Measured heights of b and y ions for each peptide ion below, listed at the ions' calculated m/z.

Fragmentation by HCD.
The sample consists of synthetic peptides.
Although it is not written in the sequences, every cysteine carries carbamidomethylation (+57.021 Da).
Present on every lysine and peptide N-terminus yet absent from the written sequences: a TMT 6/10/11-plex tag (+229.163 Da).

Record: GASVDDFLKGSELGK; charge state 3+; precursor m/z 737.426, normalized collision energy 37
120.081 ... 9 immonium F | 287.192 ... 27 b1 | 358.229 ... 29 b2 | 376.276 ... 32 y1 | 433.297 ... 52 y2
445.261 ... 32 b3 | 544.329 ... 18 b4 | 546.381 ... 41 y3 | 588.871 ... 27 y7^2 | 645.413 ... 12 y8^2
659.356 ... 61 b5 | 675.424 ... 16 y4 | 696.400 ... 34 b9^2 | 718.948 ... 66 y9^2 | 724.911 ... 11 b10^2
762.456 ... 18 y5 | 768.427 ... 11 b11^2 | 774.383 ... 100 b6 | 776.461 ... 30 y10^2 | 819.477 ... 70 y6
832.948 ... 21 b12^2 | 833.974 ... 18 y11^2 | 883.509 ... 5 y12^2 | 889.490 ... 7 b13^2 | 918.001 ... 5 b14^2
921.452 ... 21 b7 | 927.025 ... 14 y13^2 | 962.543 ... 5 y14^2 | 1034.536 ... 14 b8 | 1176.735 ... 7 y7
1289.819 ... 2 y8

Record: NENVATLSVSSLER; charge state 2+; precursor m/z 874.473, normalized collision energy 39
175.119 ... 100 y1 | 304.162 ... 10 y2 | 344.213 ... 58 b1 | 417.246 ... 8 y3 | 473.256 ... 59 b2
504.278 ... 12 y4 | 587.299 ... 94 b3 | 591.310 ... 17 y5 | 686.367 ... 61 b4 | 690.378 ... 11 y6
757.404 ... 56 b5 | 777.410 ... 22 y7 | 858.452 ... 51 b6 | 890.494 ... 17 y8 | 971.536 ... 20 b7
991.542 ... 26 y9 | 1058.568 ... 22 b8 | 1062.579 ... 49 y10 | 1157.636 ... 6 b9 | 1161.647 ... 20 y11
1244.668 ... 4 b10 | 1275.690 ... 34 y12 | 1331.700 ... 4 b11 | 1404.733 ... 15 y13

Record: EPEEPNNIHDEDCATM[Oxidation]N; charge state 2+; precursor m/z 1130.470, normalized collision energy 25
280.096 ... 13 y2 | 359.213 ... 100 b1 | 381.144 ... 31 y3 | 452.181 ... 5 y4 | 585.308 ... 33 b3
612.212 ... 42 y5 | 645.320 ... 8 b9^2 | 702.833 ... 6 b10^2 | 714.351 ... 77 b4 | 727.239 ... 15 y6
767.355 ... 16 b11^2 | 824.868 ... 16 b12^2 | 856.281 ... 13 y7 | 904.883 ... 25 b13^2 | 925.446 ... 10 b6
940.402 ... 55 b14^2 | 951.367 ... 13 y16^2 | 971.308 ... 15 y8 | 990.926 ... 66 b15^2 | 1039.489 ... 19 b7
1064.443 ... 82 b16^2 | 1108.367 ... 45 y9 | 1152.573 ... 52 b8 | 1221.451 ... 9 y10 | 1289.632 ... 24 b9
1404.659 ... 18 b10 | 1546.590 ... 7 y13 | 1648.729 ... 7 b12

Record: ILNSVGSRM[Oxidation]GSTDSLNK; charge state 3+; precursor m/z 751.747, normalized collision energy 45
343.254 ... 100 b1 | 376.276 ... 68 y1 | 456.338 ... 48 b2 | 490.319 ... 58 y2 | 528.822 ... 10 b8^2
570.381 ... 54 b3 | 603.403 ... 22 y3 | 657.413 ... 68 b4 | 690.435 ... 67 y4 | 749.380 ... 2 y12^2
756.482 ... 26 b5 | 805.462 ... 24 y5 | 813.503 ... 26 b6 | 900.535 ... 23 b7 | 906.509 ... 14 y6
993.541 ... 9 y7 | 1050.563 ... 14 y8 | 1877.959 ... 4 b16

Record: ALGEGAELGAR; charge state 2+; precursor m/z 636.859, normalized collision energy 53
175.119 ... 100 y1 | 246.156 ... 11 y2 | 301.207 ... 100 b1 | 303.178 ... 15 y3 | 337.185 ... 1 y7^2
414.291 ... 35 b2 | 416.262 ... 34 y4 | 471.313 ... 34 b3 | 545.304 ... 3 y5 | 600.355 ... 35 b4
616.341 ... 2 y6 | 657.377 ... 60 b5 | 673.363 ... 10 y7 | 728.414 ... 23 b6 | 802.405 ... 2 y8
857.457 ... 9 b7 | 859.427 ... 3 y9 | 972.511 ... 2 y10

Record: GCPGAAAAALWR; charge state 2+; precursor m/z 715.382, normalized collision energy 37
175.119 ... 83 y1 | 287.192 ... 37 b1 | 361.198 ... 14 y2 | 447.222 ... 72 b2 | 474.282 ... 6 y3
492.275 ... 3 y10^2 | 544.275 ... 2 b3 | 545.319 ... 8 y4 | 572.290 ... 2 y11^2 | 601.297 ... 14 b4
616.357 ... 11 y5 | 672.334 ... 34 b5 | 687.394 ... 18 y6 | 743.371 ... 36 b6 | 758.431 ... 17 y7
814.408 ... 36 b7 | 829.468 ... 8 y8 | 885.445 ... 44 b8 | 886.489 ... 25 y9 | 956.482 ... 72 b9
983.542 ... 100 y10 | 1069.566 ... 34 b10 | 1143.573 ... 15 y11